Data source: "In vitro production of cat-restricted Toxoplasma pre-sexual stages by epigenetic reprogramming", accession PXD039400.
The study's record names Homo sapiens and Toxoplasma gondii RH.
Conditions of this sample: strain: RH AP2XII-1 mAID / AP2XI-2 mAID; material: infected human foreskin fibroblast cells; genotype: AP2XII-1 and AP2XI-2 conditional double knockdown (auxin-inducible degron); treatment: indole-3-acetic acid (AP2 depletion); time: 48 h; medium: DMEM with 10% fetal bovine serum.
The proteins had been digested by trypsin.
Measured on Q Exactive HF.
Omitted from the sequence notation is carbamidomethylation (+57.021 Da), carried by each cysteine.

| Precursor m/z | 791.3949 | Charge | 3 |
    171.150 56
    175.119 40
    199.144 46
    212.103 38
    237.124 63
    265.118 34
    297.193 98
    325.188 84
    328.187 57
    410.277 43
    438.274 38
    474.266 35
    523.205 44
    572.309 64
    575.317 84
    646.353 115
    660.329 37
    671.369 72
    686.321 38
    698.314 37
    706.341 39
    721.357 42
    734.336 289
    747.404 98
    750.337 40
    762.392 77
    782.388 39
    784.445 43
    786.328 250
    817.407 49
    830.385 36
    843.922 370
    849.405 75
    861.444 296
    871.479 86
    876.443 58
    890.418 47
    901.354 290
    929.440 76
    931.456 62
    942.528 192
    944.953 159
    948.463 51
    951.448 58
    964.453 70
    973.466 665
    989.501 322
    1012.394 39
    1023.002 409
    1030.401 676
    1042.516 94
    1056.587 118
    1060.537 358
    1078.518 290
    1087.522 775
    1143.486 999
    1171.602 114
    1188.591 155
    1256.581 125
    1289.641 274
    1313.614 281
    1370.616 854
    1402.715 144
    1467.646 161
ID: unknown